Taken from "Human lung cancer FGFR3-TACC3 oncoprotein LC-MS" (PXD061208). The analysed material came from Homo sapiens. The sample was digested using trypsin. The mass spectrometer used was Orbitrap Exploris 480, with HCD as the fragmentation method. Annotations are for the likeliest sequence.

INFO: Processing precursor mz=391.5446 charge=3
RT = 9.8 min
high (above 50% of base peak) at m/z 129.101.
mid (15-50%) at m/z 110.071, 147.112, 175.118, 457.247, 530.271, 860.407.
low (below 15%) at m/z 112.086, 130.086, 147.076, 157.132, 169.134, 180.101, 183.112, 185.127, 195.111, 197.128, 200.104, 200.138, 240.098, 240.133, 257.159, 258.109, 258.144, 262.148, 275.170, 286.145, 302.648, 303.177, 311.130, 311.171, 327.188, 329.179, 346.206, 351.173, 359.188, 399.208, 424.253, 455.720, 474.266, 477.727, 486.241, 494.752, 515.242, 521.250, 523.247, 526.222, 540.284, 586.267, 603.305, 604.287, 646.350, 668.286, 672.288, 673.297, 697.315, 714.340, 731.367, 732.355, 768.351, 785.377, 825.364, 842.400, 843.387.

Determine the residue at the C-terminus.
Lysine [K].

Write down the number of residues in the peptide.
Its length is 10 residues.

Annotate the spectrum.
147.112 (y(1) +K) | 275.170 (y(2) +Q) | 346.206 (y(3) +A) | 474.266 (y(4) +Q) | 603.305 (y(5) +E) | 731.367 (y(6) +Q) | 860.407 (y(7) +E) | 494.752 (y(8) 2+ +K) | 530.271 (y(9) 2+ +A) | 185.127 (b(2) +LA) | 129.101 (y(1)-H2O) | 130.086 (y(1)-NH3) | 257.159 (y(2)-H2O) | 258.144 (y(2)-NH3) | 329.179 (y(3)-NH3) | 714.340 (y(6)-NH3) | 842.400 (y(7)-H2O) | 843.387 (y(7)-NH3) | 486.241 (y(8)-NH3 2+) | 424.253 (b(4)-H2O) | 157.132 (a(2)) | 515.242 (int. KEQE)

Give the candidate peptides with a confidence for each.
LAKEQEQAQK, probability 0.99

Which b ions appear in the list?
b2.

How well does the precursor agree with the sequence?
A theoretical m/z of 391.5472 puts the error at -6.6 ppm.

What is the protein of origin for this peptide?
SCY1-like protein 2 (SCYL2, Q6P3W7), residues 686 to 695.